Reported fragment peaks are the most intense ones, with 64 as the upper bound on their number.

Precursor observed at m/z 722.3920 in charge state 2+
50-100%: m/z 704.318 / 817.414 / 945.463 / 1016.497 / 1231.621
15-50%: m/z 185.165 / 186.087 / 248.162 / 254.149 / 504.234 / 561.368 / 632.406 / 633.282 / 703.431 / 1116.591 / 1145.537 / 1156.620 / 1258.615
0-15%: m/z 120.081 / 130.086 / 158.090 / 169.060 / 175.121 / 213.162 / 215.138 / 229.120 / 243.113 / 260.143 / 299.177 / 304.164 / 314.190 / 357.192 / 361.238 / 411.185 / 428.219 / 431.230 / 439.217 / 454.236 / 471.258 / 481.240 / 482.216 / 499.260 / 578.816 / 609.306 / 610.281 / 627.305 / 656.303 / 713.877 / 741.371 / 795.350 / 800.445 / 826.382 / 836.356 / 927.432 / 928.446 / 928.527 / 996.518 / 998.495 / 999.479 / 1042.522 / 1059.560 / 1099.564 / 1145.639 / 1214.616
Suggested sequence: VLDGNQNAASLLTK [0.99]
Mods: none
Chemical formula: C61H106N18O22
Theoretical neutral mass: 1442.7729 Da
Mass error: -2.4 ppm
Bonds covered: 10 of 13
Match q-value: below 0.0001
Precursor neutral mass: 1442.769 Da
Stretches of unproven order: V1-L2, S10-L11, T13-K14
Annotated peaks: y2 248.16; y3 361.24; y5 561.37; y6 632.41; y7 703.43; y10 1059.56; y11 1116.59; y12 1231.62; b2 213.16; b5 499.26; b6 627.31; y1-NH3 130.09; y8-NH3 800.45; y9-NH3 928.53; y11-NH3 1099.56; y12-NH3 1214.62; b5-H2O 481.24; b5-NH3 482.22; b6-H2O 609.31; b6-NH3 610.28; b8-NH3 795.35; a2 185.17; p-NH3(2+) 713.88

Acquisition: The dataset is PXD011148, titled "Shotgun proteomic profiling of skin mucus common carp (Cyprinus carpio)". Taxon: Cyprinus carpio. Conditions of this sample: material: skin mucus; treatment: non-exposed control; group: non-exposed control. Digested with trypsin. The instrument used was TripleTOF 5600.